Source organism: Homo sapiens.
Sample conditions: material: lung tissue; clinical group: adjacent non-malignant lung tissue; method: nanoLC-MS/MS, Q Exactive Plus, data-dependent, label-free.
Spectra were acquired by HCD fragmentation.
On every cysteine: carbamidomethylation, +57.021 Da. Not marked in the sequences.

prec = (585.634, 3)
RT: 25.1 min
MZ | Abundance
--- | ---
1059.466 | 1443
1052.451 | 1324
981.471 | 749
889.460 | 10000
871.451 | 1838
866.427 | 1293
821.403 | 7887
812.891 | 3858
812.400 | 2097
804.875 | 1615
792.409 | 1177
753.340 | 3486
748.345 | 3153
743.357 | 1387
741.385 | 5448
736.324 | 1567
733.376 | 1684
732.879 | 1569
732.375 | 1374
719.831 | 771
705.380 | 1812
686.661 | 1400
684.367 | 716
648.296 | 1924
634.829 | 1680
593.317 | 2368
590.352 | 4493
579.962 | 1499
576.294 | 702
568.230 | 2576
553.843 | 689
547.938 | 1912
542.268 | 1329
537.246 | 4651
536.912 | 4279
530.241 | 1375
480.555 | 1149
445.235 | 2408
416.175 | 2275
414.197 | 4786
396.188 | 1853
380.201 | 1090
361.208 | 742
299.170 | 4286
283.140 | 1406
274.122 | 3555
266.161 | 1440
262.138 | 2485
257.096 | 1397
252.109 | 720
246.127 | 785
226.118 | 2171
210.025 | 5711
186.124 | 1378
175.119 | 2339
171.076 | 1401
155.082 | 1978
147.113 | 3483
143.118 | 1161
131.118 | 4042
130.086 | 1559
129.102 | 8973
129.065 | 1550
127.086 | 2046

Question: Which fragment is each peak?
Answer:
  147.11 y1 +K
  262.14 y2 +D
  361.21 y3 +V
  590.35 y5 +TK
  705.38 y6 +N(+0.98)
  792.41 y7 +S
  889.46 y8 +P
  445.24 y8^2
  634.83 y11^2 +NHK
  684.37 y12^2 +V
  741.39 y13^2 +N
  821.40 y14^2 +C
  547.94 y14^3
  274.12 b2 +IC
  866.43 b7
  129.10 y1-H2O
  130.09 y1-NH3
  871.45 y8-H2O
  732.38 y13-H2O^2
  732.88 y13-NH3^2
  812.40 y14-H2O^2
  812.89 y14-NH3^2
  246.13 a2
  579.96 precursor-NH3^3
  380.20 int. NHK
  733.38 y13-NH3^2 M+1

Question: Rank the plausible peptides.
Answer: {"ICNVNHKPSN(+0.98)TKVDK": "confident"}